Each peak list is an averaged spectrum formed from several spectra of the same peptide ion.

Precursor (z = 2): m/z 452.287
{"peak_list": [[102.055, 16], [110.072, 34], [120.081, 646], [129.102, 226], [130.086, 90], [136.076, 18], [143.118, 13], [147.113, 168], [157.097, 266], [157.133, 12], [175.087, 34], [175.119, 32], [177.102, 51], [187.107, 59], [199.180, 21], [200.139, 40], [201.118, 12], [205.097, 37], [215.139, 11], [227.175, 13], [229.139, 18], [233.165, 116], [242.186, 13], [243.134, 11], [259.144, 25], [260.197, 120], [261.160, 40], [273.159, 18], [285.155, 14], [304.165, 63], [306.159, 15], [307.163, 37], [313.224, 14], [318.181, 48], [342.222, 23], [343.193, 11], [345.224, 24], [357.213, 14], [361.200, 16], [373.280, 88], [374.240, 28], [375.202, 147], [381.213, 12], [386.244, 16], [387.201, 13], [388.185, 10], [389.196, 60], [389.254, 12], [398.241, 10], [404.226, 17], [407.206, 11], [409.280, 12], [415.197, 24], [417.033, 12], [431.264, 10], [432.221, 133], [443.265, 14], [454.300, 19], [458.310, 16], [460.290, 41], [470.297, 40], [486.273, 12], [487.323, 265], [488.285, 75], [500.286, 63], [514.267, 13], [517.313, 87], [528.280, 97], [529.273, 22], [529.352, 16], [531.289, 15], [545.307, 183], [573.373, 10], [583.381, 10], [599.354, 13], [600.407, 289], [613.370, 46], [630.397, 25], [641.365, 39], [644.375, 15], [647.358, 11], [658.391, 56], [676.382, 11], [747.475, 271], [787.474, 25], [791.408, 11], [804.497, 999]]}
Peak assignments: 147.11 [y1]; 260.20 [y2]; 373.28 [y3]; 487.32 [y4]; 600.41 [y5]; 747.48 [y6]; 374.24 [y6^2+]; 804.50 [y7]; 157.10 [b2]; 304.17 [b3]; 531.29 [b5]; 644.38 [b6]; 130.09 [y1-NH3]; 242.19 [y2-H2O]; 470.30 [y4-NH3]; 583.38 [y5-NH3]; 787.47 [y7-NH3]; 514.27 [b5-NH3]; 129.10 [a2]; 177.10 [internal-GF-CO]; 199.18 [internal-LI-CO]; 205.10 [internal-GF]; 227.18 [internal-LI]; 233.17 [internal-FI-CO]; 261.16 [internal-FI]; 318.18 [internal-GFI]; 375.20 [internal-FIN]; 432.22 [internal-GFIN]; 454.30 [internal-INLI]; 488.29 [internal-FINL]; 120.08 [immonium F]
First choice: VGFINLIK - 99%
Elemental formula: C44H74N10O10; Explained intensity: 74%; Backbone bonds with an ion: 7 of 7; Organism: Escherichia coli

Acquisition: Sample source (organism): Escherichia coli. Note that fragmentation was by HCD.